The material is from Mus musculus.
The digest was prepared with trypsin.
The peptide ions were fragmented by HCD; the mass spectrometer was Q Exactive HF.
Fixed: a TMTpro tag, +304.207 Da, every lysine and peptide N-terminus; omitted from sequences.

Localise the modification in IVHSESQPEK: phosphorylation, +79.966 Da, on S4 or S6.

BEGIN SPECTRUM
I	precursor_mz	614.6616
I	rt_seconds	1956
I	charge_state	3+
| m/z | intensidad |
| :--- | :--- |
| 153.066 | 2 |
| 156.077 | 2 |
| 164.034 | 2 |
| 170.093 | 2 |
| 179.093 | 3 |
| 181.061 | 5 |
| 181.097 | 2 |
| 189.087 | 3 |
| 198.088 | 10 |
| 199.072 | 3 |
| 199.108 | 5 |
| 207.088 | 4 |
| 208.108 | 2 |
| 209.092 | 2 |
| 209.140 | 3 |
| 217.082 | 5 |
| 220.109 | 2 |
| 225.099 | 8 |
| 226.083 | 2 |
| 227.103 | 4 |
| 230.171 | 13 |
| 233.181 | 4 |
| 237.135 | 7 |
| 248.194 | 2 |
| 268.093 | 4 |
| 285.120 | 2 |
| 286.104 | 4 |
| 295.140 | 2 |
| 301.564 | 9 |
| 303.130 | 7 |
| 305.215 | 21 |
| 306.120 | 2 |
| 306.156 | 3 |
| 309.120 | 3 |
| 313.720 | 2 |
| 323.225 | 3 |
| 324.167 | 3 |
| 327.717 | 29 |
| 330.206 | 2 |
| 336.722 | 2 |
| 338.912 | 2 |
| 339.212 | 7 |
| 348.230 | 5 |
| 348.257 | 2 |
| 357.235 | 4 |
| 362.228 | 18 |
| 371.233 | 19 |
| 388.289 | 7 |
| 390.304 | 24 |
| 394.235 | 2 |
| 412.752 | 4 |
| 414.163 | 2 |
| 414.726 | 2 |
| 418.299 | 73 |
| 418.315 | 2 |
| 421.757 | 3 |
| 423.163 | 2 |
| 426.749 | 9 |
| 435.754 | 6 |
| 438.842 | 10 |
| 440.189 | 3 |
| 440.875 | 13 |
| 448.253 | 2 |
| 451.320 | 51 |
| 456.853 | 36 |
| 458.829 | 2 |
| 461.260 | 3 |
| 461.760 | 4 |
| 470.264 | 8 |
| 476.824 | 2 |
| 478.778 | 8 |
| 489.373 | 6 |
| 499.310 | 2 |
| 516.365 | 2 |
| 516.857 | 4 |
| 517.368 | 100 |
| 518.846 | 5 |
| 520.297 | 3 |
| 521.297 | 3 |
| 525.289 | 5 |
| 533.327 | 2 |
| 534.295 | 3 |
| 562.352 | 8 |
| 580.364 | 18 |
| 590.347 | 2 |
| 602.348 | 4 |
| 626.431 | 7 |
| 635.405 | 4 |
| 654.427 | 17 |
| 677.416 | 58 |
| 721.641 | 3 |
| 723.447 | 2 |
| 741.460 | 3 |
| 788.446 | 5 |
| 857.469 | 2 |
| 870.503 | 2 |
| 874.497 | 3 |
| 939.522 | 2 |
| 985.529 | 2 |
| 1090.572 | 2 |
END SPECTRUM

What is seen for b4++ at 371.233, b5++ at 435.754 and b4 at 741.460 fits S6 and does not fit S4. The answer is S6, corresponding to IVHSES[Phospho]QPEK.

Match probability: 0.99
Identified fragments:
ion	m/z
y1	451.32
y2	580.36
y3	677.42
y3++	339.21
b1	418.30
b2	517.37
b3	654.43
b3++	327.72
b4	741.46
b4++	371.23
b5	870.50
b5++	435.75
y2-H2O	562.35
y3-H2O++	330.21
y4-NH3	788.45
y4-H2O++	394.24
y5-H3PO4	874.50
y7-H3PO4	1090.57
b4-H2O	723.45
b4-H2O++	362.23
b5-H2O++	426.75
b6-H3PO4	939.52
b6-H3PO4++	470.26
b7-H3PO4++	534.30
a1	390.30
a2	489.37
a3	626.43
internal-SE-CO	189.09
internal-SE-H2O	199.07
internal-PE-CO	199.11
internal-HS-H2O	207.09
internal-PE-H2O	209.09
internal-VH-CO	209.14
internal-SE	217.08
internal-HS	225.10
internal-PE	227.10
internal-VH	237.14
internal-VHS-H2O	306.16
internal-VHS	324.17
cleaved tag	305.22